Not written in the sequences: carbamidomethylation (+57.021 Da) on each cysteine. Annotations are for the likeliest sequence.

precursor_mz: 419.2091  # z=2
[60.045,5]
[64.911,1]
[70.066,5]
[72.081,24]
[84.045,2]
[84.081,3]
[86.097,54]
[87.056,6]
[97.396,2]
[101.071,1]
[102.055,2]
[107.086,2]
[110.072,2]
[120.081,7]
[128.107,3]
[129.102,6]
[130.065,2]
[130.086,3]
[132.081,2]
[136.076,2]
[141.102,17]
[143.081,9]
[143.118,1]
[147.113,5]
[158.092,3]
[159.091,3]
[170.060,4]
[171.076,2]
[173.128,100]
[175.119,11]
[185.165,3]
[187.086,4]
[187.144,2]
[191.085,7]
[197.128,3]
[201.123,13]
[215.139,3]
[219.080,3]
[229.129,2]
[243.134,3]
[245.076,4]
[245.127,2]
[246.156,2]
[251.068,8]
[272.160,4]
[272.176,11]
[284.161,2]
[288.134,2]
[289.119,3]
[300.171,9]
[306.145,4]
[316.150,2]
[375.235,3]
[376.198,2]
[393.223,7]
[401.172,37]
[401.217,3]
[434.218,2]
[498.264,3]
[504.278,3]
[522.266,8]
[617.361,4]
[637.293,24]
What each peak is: 60.05 (a1), 84.05 (imm. E-18), 86.10 (imm. L/I), 102.06 (imm. E), 120.08 (imm. F), 158.09 (y1-17), 173.13 (a2), 175.12 (y1), 201.12 (b2), 229.13 (y2-17), 245.08 (internal DE), 246.16 (y2), 316.15 (b3), 376.20 (y3-17), 393.22 (y3), 522.27 (y4), 637.29 (y5)
Candidate: SLDEFAR
ID confidence: probable
Not ruled out: none close
Formula: C36H56N10O13; Share of listed intensity explained: 51%; From protein: Uncharacterized protein (PLOB_00033633, A0ABN8P0M1); Location: 942-948; Species: Porites lobata; Neutral mass: 836.404 Da; Cleavage: one end was not made by the enzyme; Residues whose order the peaks leave open: S1-L2

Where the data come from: Sample species: Porites lobata. Protein cleavage by trypsin. These are HCD spectra acquired on Q Exactive.